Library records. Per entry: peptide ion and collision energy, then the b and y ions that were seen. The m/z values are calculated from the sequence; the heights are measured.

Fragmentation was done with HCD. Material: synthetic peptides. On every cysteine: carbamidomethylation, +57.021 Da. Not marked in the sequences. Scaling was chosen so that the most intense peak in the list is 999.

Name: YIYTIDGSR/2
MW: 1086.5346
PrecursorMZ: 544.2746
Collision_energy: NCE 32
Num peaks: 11
175.119 57 y1
262.151 10 y2
277.155 226 b2
319.172 307 y3
406.201 10 y7++
434.199 126 y4
541.266 14 b4
547.283 172 y5
648.331 305 y6
811.394 999 y7
924.479 46 y8

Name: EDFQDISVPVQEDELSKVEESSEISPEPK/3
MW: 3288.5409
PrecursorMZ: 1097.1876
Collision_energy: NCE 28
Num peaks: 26
244.166 184 y2
245.077 144 b2
392.145 80 b3
470.261 144 y4
520.204 55 b4
557.293 161 y5
635.231 199 b5
670.377 43 y6
748.315 161 b6
829.928 22 y15++
835.347 28 b7
886.452 37 y8
934.415 43 b8
951.963 29 y17++
973.484 53 y9
1031.468 37 b9
1080.513 56 y19++
1102.526 49 y10
1178.574 999 y21++
1228.108 155 y22++
1231.569 75 y11
1271.624 444 y23++
1328.166 95 y24++
1330.637 53 y12
1385.679 84 y25++
1545.764 58 y14

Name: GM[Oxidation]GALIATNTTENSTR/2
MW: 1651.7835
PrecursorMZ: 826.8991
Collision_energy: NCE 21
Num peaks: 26
175.119 18 y1
205.064 19 b2
262.086 52 b3
276.167 19 y2
333.123 170 b4
363.199 26 y3
446.207 341 b5
477.242 89 y4
559.291 562 b6
606.284 59 y5
630.328 217 b7
660.841 23 y12++
707.332 115 y6
724.871 62 y14++
731.376 85 b8
808.380 139 y7
845.419 42 b9
922.422 252 y8
946.466 52 b10
1023.470 470 y9
1047.514 15 b11
1094.507 999 y10
1176.557 18 b12
1207.591 396 y11
1320.675 174 y12
1448.734 22 y14

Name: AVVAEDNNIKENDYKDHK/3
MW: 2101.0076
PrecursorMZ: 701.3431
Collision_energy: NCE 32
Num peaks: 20
147.113 50 y1
171.113 999 b2
270.181 252 b3
284.172 459 y2
341.218 54 b4
399.199 104 y3
527.294 43 y4
588.786 24 y9++
690.357 131 y5
702.349 150 y11++
759.371 176 y12++
805.384 43 y6
816.884 210 y13++
881.406 468 y14++
916.924 915 y15++
919.427 86 y7
966.458 841 y16++
1048.469 141 y8
1176.564 188 y9
1289.648 34 y10

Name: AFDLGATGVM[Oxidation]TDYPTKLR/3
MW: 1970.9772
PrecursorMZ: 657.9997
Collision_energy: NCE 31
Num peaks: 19
175.119 192 y1
219.113 455 b2
288.203 54 y2
334.140 999 b3
416.298 38 y3
570.790 219 y9++
614.398 414 y5
620.324 54 y10++
648.834 324 y11++
699.358 375 y12++
734.877 183 y13++
763.388 725 y14++
777.462 443 y6
819.930 246 y15++
877.443 246 y16++
892.489 184 y7
993.536 290 y8
1140.572 292 y9
1296.662 96 y11

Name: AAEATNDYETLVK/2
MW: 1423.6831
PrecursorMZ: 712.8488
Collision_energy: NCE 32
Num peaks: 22
143.081 999 b2
147.113 422 y1
246.181 255 y2
272.124 808 b3
343.161 183 b4
359.265 179 y3
444.209 59 b5
460.313 403 y4
491.248 17 y8++
541.772 39 y9++
558.252 10 b6
577.290 34 y10++
589.356 290 y5
641.812 15 y11++
673.279 27 b7
752.419 401 y6
867.446 382 y7
981.489 644 y8
1082.536 838 y9
1153.573 595 y10
1282.616 168 y11
1353.653 14 y12

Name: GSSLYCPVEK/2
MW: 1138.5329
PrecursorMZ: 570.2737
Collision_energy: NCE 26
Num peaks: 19
145.061 42 b2
147.113 46 y1
232.093 47 b3
276.155 36 y2
345.177 69 b4
375.224 8 y3
398.189 128 y6++
454.731 71 y7++
472.277 240 y4
498.247 48 y8++
508.240 29 b5
541.763 6 y9++
632.307 458 y5
668.271 11 b6
795.371 999 y6
864.392 6 b8
908.455 166 y7
993.435 10 b9
995.487 104 y8

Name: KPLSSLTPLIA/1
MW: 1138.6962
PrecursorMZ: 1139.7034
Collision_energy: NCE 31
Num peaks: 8
339.239 130 b3
413.276 148 y4
426.271 85 b4
513.303 63 b5
626.387 332 b6
727.435 999 b7
937.572 162 b9
1050.656 289 b10

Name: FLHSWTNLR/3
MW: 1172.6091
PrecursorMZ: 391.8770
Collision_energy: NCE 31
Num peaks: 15
175.119 543 y1
199.613 8 b3++
252.150 74 y4++
261.160 44 b2
288.203 552 y2
336.169 52 b5++
398.219 377 b3
402.246 999 y3
457.236 252 y7++
485.251 117 b4
503.294 763 y4
513.778 46 y8++
689.373 206 y5
776.405 668 y6
913.464 13 y7

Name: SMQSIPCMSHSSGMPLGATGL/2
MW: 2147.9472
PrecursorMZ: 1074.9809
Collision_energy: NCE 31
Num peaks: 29
132.102 54 y1
189.123 149 y2
219.080 364 b2
290.171 301 y3
347.138 508 b3
361.208 43 y4
418.230 105 y5
434.170 671 b4
531.314 49 y6
547.254 95 b5
628.366 999 y7
759.407 63 y8
801.857 21 y16++
816.428 525 y9
903.460 543 y10
990.492 48 y11
1127.551 107 y12
1159.469 53 b10
1214.583 76 y13
1246.501 51 b11
1333.533 34 b12
1345.624 34 y14
1390.555 110 b13
1521.595 264 b14
1602.707 905 y16
1715.791 28 y17
1731.732 56 b16
1788.754 22 b17
1802.823 23 y18

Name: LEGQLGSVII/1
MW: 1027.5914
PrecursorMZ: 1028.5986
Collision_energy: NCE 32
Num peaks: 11
243.134 650 b2
245.186 104 y2
300.155 222 b3
428.214 999 b4
541.298 461 b5
598.320 175 b6
601.392 68 y6
685.352 234 b7
784.420 464 b8
786.472 45 y8
897.504 162 b9